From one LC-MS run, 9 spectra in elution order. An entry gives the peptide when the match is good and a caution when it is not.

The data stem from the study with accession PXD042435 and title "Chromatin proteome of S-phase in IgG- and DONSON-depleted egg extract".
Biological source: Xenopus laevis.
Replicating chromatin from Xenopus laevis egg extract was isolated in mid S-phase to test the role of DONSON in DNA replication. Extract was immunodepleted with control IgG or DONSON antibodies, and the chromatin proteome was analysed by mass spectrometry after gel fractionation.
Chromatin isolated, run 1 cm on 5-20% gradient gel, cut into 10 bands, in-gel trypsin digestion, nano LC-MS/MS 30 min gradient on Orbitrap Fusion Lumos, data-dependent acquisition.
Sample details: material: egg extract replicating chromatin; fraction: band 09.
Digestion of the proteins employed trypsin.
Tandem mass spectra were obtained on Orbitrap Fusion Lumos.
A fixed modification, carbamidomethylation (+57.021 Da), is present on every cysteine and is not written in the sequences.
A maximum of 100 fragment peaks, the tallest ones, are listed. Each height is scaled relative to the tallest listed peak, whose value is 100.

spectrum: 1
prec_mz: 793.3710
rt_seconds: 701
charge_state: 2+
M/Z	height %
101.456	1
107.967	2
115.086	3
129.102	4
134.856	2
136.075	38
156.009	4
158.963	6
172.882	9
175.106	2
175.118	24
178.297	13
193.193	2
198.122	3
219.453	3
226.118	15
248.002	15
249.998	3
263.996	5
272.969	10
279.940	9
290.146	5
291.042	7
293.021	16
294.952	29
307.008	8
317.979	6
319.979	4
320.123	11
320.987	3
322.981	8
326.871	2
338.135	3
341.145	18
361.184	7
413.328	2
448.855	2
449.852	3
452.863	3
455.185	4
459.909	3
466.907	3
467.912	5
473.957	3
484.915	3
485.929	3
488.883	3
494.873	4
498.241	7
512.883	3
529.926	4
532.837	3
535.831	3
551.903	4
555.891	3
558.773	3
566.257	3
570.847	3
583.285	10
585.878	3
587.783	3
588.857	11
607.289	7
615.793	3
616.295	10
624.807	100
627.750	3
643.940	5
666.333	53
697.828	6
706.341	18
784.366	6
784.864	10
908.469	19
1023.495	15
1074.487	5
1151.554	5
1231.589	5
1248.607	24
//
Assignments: 175.118 y1 +R, 290.146 y2 +D, 361.184 y3 +A, 498.241 y4 +H, 666.333 y6 +PA, 908.469 y8 +NK, 1023.495 y9 +D, 1151.554 y10 +Q, 1248.607 y11 +P, 624.807 y11^2, 706.341 y12^2 +Y, 338.135 b3 +SSY, 1231.589 y11-17, 616.295 y11-17^2, 697.828 y12-17^2, 320.123 b3-18, 784.366 parent-18^2, 784.864 parent-17^2, 198.122 internal PQ-28, 226.118 internal PQ, 341.145 internal PQD, 455.185 internal PQDN, 583.285 internal PQDNK, 136.075 imm(Y)
Matches:
1. SSYPQDNKPAHADR (99%)
Elemental formula: C66H100N22O24
Calculated monoisotopic mass: 1584.7281 Da
Mass error: -0.4 ppm
Explained intensity: 60%

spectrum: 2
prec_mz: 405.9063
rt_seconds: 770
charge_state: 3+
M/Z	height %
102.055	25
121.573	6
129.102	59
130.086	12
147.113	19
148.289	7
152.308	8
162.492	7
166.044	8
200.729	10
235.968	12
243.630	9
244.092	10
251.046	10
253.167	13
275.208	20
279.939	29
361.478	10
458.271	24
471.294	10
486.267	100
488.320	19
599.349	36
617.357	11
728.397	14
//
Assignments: 147.113 y1 +K, 275.208 y2 +K, 488.320 y4 +NV, 617.357 y5 +E, 486.267 b4, 599.349 b5 +I, 728.397 b6 +E, 129.102 y1-18, 130.086 y1-17, 471.294 y4-17, 253.167 b2-17, 458.271 a4, 244.092 internal EN, 102.055 imm(E)
Matches:
1. LRSEIENVKK (45%)
2. IRSEIENVKK (45%)
These differ only by I and L, which have the same mass.

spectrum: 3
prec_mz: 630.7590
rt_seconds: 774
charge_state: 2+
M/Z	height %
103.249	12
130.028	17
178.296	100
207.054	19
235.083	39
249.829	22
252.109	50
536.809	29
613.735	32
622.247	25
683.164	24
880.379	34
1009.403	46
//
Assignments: 880.379 y7, 1009.403 y8 +E, 252.109 b2 +NH, 235.083 b2-17, 622.247 parent-17^2
Matches:
1. NHEEEMNAMR (60%)

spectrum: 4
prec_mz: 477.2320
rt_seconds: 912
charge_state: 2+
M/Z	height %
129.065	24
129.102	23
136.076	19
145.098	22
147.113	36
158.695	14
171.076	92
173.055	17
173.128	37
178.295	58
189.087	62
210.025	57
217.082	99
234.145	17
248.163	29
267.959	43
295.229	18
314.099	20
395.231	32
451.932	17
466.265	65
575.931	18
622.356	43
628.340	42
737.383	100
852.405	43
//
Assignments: 147.113 y1 +K, 248.163 y2 +T, 395.231 y3 +F, 466.265 y4 +A, 622.356 y6 +GV, 737.383 y7 +D, 852.405 y8 +D, 217.082 b2 +TD, 129.102 y1-18, 314.099 b3-18, 189.087 a2, 173.055 internal DG
Matches:
1. TDDGVAFTK (99%)
Elemental formula: C41H64N10O16
Calculated monoisotopic mass: 952.4502 Da
Mass error: -0.8 ppm
Explained intensity: 54%

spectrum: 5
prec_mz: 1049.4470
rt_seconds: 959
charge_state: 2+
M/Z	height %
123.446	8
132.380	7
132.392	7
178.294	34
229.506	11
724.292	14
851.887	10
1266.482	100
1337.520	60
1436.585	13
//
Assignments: 724.292 y6, 1266.482 y11, 1337.520 y12 +A, 1436.585 y13 +V
Matches:
1. STVGSTEVAPNSEDSDSMER (60%)

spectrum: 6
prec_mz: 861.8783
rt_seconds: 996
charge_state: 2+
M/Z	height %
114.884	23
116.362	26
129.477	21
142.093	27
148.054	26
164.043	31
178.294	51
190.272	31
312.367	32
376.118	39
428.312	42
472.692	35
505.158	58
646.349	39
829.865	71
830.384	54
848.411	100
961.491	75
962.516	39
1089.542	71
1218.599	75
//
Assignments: 646.349 y5, 848.411 y7 +SD, 961.491 y8 +L, 1089.542 y9 +Q, 1218.599 y10 +E, 376.118 b3 +[Acetyl]-ADM[Oxidation], 505.158 b4 +E, 830.384 y7-18
Matches:
1. [Acetyl]-ADM[Oxidation]EEQLSDDEKVR (90%)
Elemental formula: C68H111N19O31S
Calculated monoisotopic mass: 1721.7414 Da
Mass error: +0.4 ppm
Explained intensity: 53%

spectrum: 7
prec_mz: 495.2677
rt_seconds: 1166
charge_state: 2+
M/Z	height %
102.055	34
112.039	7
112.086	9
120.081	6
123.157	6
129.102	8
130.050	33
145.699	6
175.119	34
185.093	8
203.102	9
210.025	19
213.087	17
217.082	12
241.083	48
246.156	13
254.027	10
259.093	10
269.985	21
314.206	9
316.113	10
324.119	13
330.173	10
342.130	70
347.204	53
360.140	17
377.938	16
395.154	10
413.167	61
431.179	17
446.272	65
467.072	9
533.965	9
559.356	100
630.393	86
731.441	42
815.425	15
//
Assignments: 175.119 y1 +R, 246.156 y2 +A, 347.204 y3 +T, 446.272 y4 +V, 559.356 y5 +L, 630.393 y6 +A, 731.441 y7 +T, 130.050 b1 +[Acetyl]-S, 259.093 b2 +E, 360.140 b3 +T, 431.179 b4 +A, 330.173 y3-17, 241.083 b2-18, 342.130 b3-18, 413.167 b4-18, 102.055 a1, 314.206 internal LVT, 112.086 imm(R-17)
Matches:
1. [Acetyl]-SETALVTAR (99%)
Elemental formula: C41H72N12O16
Calculated monoisotopic mass: 988.5189 Da
Mass error: +1.9 ppm
Explained intensity: 77%

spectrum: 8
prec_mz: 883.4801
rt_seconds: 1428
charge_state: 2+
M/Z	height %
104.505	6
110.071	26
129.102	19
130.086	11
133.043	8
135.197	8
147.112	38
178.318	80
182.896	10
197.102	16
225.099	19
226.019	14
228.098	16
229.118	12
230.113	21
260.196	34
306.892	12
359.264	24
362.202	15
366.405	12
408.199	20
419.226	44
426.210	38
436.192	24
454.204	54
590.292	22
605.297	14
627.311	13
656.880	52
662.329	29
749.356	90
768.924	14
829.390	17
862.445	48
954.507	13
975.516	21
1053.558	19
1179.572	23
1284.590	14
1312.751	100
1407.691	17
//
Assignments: 147.112 y1 +K, 260.196 y2 +L, 359.264 y3 +V, 1312.751 y12, 656.880 y12^2, 768.924 y14^2 +SH, 230.113 b2 +TQ, 454.204 b4 +SH, 749.356 b7 +PPT, 862.445 b8 +L, 1179.572 b11 +SMV, 590.292 b11^2, 1407.691 b13 +VE, 129.102 y1-18, 130.086 y1-17, 436.192 b4-18, 426.210 a4, 197.102 internal SH-28, 225.099 internal SH, 229.118 internal VE, 627.311 internal PPTLSM, 110.071 imm(H)
Matches:
1. TQSHPPTLSMVVEVLK (99%)
Elemental formula: C78H132N20O24S
Calculated monoisotopic mass: 1764.9444 Da
Mass error: +0.7 ppm
Explained intensity: 66%

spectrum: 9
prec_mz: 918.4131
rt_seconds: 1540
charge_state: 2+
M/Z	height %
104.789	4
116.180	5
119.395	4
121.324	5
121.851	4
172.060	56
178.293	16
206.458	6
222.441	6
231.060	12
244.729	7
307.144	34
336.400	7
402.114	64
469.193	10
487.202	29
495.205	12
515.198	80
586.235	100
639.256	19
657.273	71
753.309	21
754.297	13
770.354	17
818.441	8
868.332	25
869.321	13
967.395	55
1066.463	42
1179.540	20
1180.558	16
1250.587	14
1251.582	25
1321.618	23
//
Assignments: 307.144 y2 +CK, 495.205 y4 +GM, 639.256 y6 +GS, 753.309 y7 +N, 868.332 y8 +D, 967.395 y9 +V, 1066.463 y10 +V, 1179.540 y11 +L, 1250.587 y12 +A, 1321.618 y13 +A, 172.060 b1 +[Acetyl]-E, 402.114 b3 +DD, 515.198 b4 +I, 586.235 b5 +A, 657.273 b6 +A, 770.354 b7 +L, 487.202 a4, 231.060 internal DD
Matches:
1. [Acetyl]-EDDIAALVVDNGSGMCK (99%)
Elemental formula: C74H122N20O30S2
Calculated monoisotopic mass: 1834.8077 Da
Mass error: +2.1 ppm
Explained intensity: 82%